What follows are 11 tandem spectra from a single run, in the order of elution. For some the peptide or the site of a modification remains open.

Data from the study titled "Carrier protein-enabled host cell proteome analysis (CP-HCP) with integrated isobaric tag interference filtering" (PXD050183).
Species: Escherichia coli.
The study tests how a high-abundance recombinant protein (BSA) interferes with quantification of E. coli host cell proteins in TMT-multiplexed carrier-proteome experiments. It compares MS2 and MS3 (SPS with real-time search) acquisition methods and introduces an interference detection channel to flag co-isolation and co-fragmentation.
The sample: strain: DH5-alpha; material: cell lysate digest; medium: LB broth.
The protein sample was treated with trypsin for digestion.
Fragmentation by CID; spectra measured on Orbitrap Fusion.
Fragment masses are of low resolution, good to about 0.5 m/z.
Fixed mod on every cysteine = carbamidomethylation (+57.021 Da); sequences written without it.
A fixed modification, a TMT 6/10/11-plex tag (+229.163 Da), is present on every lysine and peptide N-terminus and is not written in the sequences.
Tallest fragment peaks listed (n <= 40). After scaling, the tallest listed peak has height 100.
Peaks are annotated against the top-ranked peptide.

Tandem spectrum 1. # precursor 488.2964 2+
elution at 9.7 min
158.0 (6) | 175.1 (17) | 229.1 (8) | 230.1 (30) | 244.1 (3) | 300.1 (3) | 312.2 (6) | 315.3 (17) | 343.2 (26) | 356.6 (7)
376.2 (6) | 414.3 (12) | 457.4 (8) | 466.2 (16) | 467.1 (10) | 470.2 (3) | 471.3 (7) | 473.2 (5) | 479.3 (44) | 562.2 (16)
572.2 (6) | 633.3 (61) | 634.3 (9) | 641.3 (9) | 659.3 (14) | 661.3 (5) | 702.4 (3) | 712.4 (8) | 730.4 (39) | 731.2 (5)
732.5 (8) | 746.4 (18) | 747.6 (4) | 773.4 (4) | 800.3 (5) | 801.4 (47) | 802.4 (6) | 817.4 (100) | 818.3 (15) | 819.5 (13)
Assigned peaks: [(158.0, "y1-17"), (175.1, "y1"), (229.1, "y2-17"), (244.1, "y5-18^2"), (300.1, "y3-17"), (315.3, "a1"), (343.2, "b1"), (414.3, "b2"), (471.3, "b3"), (479.3, "prec-18^2"), (562.2, "y6"), (572.2, "b4"), (633.3, "y7"), (634.3, "y7 isotope"), (641.3, "b5-18"), (659.3, "b5"), (702.4, "a6"), (712.4, "b6-18"), (730.4, "b6"), (731.2, "b6 isotope"), (773.4, "a7"), (801.4, "b7"), (802.4, "b7 isotope")]
Top hit: IAGTSAAR (99%)
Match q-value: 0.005; Peptide ends: one end was not made by the enzyme

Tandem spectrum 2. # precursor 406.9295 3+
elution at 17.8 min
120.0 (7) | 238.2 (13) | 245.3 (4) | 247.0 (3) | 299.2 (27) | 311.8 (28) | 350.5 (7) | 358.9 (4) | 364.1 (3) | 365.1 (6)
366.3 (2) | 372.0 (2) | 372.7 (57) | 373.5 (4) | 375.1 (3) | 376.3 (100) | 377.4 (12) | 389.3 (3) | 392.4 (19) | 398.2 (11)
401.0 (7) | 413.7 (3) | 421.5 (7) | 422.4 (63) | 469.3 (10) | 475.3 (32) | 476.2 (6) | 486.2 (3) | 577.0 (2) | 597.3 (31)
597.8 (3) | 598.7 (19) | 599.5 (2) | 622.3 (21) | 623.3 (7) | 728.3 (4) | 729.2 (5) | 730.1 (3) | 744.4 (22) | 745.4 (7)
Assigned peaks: [(120.0, "imm(F)"), (238.2, "y2^2"), (299.2, "a1 or b4^2"), (311.8, "y3^2"), (372.7, "b5^2"), (376.3, "y1"), (377.4, "y1 isotope"), (398.2, "b2"), (422.4, "b6^2"), (469.3, "b3"), (475.3, "y2"), (476.2, "y2 isotope"), (597.3, "b4"), (622.3, "y3"), (623.3, "y3 isotope"), (744.4, "b5"), (745.4, "b5 isotope")]
Top hit: PAAQFVK (99%)
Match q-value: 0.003

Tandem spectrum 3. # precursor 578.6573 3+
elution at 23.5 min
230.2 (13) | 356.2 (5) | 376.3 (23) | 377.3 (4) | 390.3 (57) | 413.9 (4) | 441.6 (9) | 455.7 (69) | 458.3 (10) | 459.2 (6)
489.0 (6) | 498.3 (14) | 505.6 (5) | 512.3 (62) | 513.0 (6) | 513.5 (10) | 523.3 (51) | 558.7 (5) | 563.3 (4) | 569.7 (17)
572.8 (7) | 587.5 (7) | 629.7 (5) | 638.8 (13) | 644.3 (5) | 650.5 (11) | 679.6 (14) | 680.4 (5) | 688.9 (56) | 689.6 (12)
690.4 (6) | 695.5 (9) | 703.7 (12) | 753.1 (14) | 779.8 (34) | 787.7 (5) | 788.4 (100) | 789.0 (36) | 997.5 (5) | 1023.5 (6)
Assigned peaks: [(376.3, "y1"), (377.3, "y1 isotope"), (413.9, "y5^2"), (458.3, "b2"), (505.6, "y2"), (523.3, "b7^2"), (572.8, "prec-18^3"), (587.5, "b3"), (638.8, "y9^2"), (689.6, "y4"), (703.7, "y10^2")]
Top hit: VEEHIADALEK, carrying a sodium ion in place of a proton (+21.982 Da) at an undetermined site (90%)

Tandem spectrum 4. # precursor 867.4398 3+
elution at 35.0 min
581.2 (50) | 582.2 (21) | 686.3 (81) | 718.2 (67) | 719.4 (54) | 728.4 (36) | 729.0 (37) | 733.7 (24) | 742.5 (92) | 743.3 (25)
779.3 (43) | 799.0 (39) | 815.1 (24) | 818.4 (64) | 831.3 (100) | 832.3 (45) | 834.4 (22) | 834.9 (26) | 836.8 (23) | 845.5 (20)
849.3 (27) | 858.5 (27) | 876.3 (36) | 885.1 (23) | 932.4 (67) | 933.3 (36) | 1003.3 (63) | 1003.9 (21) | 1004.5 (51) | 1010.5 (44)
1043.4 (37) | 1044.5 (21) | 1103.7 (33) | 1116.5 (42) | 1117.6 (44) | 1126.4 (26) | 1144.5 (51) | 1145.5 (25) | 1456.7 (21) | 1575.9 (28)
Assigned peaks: [(581.2, "y5"), (582.2, "y5 isotope"), (718.2, "y6"), (728.4, "y13^2"), (742.5, "b11^2"), (779.3, "y14^2"), (799.0, "b12^2"), (831.3, "y7 or b5"), (834.4, "b13^2"), (836.8, "y15^2"), (885.1, "y16^2 or b14^2"), (932.4, "y8"), (933.3, "y8 isotope"), (1003.3, "y9"), (1043.4, "b7 or y19^2"), (1116.5, "y10"), (1126.4, "b8-18"), (1144.5, "b8"), (1145.5, "b8 isotope")]
Top hit: HFESTPDTPEIIATIHGEGYR with an M+1 precursor (99%)
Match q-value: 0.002

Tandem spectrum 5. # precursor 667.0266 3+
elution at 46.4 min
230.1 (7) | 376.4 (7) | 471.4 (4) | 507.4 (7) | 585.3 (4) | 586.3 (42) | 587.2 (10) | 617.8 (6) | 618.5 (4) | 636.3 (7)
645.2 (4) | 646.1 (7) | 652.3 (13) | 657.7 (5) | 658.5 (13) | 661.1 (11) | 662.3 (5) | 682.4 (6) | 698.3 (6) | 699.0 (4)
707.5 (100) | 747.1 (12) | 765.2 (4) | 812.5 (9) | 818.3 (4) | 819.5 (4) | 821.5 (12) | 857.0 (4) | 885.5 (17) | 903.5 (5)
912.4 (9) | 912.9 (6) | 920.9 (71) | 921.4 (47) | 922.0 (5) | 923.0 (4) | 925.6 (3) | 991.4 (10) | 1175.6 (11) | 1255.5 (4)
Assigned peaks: [(376.4, "y1"), (471.4, "b3"), (507.4, "y2"), (586.3, "b4"), (587.2, "b4 isotope"), (658.5, "y3"), (661.1, "prec-18^3"), (707.5, "y11^2"), (747.1, "b13^2"), (765.2, "y12^2"), (812.5, "b14^2 or y13-18^2"), (821.5, "y13^2"), (857.0, "y14^2")]
Top hit: GALDVGATAINEEMK, carrying a sodium ion in place of a proton (+21.982 Da) at an undetermined site (90%)

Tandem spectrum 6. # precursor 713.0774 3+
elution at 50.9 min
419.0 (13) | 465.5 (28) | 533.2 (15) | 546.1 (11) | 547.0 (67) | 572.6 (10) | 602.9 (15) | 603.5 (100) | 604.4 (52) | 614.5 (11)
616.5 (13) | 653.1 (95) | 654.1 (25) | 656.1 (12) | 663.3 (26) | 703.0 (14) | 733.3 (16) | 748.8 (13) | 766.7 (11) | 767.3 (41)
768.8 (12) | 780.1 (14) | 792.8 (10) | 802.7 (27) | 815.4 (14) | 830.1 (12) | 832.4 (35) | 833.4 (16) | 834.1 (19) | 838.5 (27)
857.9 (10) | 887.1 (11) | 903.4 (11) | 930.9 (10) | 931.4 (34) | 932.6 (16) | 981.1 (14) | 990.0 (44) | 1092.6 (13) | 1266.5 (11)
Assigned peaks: [(465.5, "b4^2"), (533.2, "y5"), (547.0, "b5^2"), (603.5, "b6^2"), (653.1, "b7^2"), (733.3, "y7"), (767.3, "b9^2"), (802.7, "b10^2"), (815.4, "y8-17"), (832.4, "y8"), (833.4, "y8 isotope"), (930.9, "b13^2"), (931.4, "y9"), (1092.6, "b5")]
Top hit: KNVEYLVVEAAGETR with an M+1 precursor (60%); KN(deam)VEYLVVEAAGETR (10%)

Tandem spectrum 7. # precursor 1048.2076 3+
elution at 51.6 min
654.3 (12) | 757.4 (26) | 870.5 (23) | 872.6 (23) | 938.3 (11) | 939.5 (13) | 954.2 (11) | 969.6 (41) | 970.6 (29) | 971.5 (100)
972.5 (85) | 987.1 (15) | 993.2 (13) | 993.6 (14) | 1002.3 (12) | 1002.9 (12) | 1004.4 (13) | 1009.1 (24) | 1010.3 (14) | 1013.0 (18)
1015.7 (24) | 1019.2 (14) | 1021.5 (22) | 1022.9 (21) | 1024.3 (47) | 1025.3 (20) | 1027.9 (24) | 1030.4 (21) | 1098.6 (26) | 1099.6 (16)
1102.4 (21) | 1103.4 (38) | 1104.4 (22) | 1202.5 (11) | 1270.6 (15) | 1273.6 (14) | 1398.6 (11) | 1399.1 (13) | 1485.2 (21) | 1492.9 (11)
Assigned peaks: [(654.3, "y5"), (757.4, "b5"), (870.5, "b6"), (872.6, "y15^2"), (969.6, "b7"), (970.6, "b7 isotope"), (971.5, "y8"), (1022.9, "y18^2"), (1098.6, "b8"), (1099.6, "b8 isotope"), (1102.4, "y9"), (1270.6, "b10"), (1398.6, "b11")]
Top hit: QLQSALVETAQNNQDAVMPGYTHLQR with an M+1 precursor (25%); QLQSALVETAQNNQDAVMPGYTHLQ(deam)R (15%); QLQSALVETAQNN(deam)QDAVMPGYTHLQR (5%); QLQSALVETAQN(deam)NQDAVMPGYTHLQR (5%)

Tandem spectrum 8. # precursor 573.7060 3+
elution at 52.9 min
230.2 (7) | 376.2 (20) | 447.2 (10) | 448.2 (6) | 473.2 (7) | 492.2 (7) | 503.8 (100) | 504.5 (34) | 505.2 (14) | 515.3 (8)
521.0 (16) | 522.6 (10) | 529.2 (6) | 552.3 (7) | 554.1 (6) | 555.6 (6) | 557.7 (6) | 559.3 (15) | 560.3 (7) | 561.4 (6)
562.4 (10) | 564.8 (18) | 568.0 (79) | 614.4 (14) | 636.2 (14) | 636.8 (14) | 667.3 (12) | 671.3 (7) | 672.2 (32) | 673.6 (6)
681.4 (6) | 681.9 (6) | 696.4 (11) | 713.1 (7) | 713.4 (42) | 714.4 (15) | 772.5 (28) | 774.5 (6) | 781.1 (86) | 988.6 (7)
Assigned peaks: no ion series assigned
Top hit: unidentified

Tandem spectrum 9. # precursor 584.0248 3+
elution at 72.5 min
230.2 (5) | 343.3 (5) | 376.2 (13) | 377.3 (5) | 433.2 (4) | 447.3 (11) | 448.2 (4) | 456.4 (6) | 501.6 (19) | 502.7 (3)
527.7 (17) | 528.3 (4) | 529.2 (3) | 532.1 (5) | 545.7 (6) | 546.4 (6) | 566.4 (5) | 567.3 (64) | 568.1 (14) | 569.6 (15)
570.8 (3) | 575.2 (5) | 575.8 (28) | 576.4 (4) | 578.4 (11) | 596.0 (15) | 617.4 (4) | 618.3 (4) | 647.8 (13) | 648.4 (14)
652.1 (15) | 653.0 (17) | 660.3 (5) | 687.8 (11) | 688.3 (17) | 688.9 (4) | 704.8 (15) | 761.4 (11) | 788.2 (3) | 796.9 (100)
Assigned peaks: no ion series assigned
Top hit: no peptide assigned

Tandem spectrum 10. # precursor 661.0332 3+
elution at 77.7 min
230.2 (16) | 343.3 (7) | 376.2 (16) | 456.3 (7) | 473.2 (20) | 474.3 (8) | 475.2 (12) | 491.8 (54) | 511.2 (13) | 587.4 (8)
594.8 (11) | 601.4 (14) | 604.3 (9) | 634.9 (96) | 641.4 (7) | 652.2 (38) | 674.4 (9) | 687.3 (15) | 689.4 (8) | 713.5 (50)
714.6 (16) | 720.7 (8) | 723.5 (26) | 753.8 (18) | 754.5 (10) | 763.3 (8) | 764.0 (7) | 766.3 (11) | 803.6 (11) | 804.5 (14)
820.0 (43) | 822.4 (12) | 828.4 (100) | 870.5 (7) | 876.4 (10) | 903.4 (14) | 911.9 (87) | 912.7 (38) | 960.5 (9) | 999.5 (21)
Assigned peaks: no ion series assigned
Top hit: no peptide assigned

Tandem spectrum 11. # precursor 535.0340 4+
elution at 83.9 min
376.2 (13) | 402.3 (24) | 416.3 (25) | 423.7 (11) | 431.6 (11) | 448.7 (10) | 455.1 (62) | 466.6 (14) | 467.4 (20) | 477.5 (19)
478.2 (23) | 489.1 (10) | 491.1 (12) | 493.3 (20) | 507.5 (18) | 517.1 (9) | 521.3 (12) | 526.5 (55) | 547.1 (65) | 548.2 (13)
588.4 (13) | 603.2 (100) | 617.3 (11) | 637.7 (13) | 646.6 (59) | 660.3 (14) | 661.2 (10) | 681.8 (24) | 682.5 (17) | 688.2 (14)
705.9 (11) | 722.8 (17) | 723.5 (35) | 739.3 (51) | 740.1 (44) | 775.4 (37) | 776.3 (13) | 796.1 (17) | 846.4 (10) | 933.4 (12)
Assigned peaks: no ion series assigned
Top hit: unknown